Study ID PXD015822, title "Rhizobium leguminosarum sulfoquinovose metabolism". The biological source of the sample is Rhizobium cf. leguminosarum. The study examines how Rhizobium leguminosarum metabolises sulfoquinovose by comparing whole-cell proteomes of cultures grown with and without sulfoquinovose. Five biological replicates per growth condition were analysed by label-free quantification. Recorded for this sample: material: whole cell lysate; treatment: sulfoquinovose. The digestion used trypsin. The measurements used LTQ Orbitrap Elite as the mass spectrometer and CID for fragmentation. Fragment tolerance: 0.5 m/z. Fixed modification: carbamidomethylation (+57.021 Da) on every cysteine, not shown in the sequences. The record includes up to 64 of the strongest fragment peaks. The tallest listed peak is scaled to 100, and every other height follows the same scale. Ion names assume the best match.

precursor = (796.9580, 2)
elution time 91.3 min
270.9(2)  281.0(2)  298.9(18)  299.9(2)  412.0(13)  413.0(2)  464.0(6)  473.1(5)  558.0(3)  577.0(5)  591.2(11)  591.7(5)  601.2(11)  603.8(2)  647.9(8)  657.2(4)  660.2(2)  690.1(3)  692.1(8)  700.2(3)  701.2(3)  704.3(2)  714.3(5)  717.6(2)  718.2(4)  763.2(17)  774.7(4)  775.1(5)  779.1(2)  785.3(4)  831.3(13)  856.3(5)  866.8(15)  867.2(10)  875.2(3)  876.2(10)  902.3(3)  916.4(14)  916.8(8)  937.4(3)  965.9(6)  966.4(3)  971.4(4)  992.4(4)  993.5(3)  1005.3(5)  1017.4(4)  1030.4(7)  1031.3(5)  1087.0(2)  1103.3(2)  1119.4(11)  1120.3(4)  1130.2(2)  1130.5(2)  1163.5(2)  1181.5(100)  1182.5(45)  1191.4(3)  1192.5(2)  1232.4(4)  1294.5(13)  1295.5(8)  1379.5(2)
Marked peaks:
mz,ion
473.1,y4+
601.2,y5+ +Q
714.3,y6+ +I
785.3,y7+ +A
856.3,y8+ +A
971.4,y9+ +D
1181.5,y11+ +PI
591.2,y11++
1294.5,y12+ +L
647.9,y12++
704.3,y13++ +L
298.9,b3+ +NAL
412.0,b4+ +L
992.4,b10+
1191.4,b12+ +QA
281.0,b3-H2O+
413.0,b4+ 13C
993.5,b10+ 13C
1182.5,y11+ 13C
1192.5,b12+ 13C
1295.5,y12+ 13C
Likeliest peptide: NALLPIDAAIQANLR
Reliability: firm, 99%
Chemical formula: C70H121N21O21
Calculated monoisotopic mass: 1591.9046 Da
Precursor error: -2.0 ppm
Share of listed intensity explained: 55%
Cleavages seen: 10 of 14
Precursor neutral mass: 1591.901 Da
Order not shown by the fragments: N1-A2, P5-I6, N13-R15